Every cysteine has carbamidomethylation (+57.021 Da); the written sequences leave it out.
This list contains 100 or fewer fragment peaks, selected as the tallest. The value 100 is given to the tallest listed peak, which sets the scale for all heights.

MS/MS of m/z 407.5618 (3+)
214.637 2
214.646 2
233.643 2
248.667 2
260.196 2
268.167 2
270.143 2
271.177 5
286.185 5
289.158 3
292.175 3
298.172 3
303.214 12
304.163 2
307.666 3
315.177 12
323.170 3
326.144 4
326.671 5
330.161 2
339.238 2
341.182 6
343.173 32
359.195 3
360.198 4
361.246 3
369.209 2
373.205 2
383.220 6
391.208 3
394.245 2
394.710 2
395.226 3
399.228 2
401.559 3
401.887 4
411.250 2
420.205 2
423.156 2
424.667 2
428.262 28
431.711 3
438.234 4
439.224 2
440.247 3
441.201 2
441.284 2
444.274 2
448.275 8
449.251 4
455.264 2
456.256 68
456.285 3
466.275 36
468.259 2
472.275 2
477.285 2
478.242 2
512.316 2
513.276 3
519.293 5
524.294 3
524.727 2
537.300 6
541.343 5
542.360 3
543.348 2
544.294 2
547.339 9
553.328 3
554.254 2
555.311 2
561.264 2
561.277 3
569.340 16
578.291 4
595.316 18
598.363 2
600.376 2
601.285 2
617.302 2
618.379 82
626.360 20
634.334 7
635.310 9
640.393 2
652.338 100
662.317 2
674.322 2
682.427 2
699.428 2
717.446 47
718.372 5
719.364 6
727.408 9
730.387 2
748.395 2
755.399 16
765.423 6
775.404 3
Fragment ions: 303.21 is y2, 466.28 is y3, 233.64 is y3²⁺, 595.32 is y4, 652.34 is y5, 326.67 is y5²⁺, 765.42 is y6, 383.22 is y6²⁺, 343.17 is b3, 456.26 is b4, 569.34 is b5, 626.36 is b6, 755.40 is b7, 286.19 is y2-NH3, 449.25 is y3-NH3, 578.29 is y4-NH3, 289.16 is y4-H2O²⁺, 634.33 is y5-H2O, 635.31 is y5-NH3, 748.40 is y6-NH3, 326.14 is b3-NH3, 439.22 is b4-NH3, 315.18 is a3, 428.26 is a4, 541.34 is a5, 598.36 is a6, 727.41 is a7, 401.56 is precursor-H2O³⁺, 401.89 is precursor-NH3³⁺, 512.32 is int RELL
Proposed peptide: GRELLGEYKR [0.99]
Modified residues: none
Chemical formula: C53H89N17O16
Error: -3.1 ppm
Bond coverage: 6 of 9
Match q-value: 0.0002
Precursor neutral mass: 1219.664 Da

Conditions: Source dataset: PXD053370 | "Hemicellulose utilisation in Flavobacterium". Taxonomy: Flavobacterium sp. F52. The protease here was trypsin. The spectra were recorded on Orbitrap Fusion.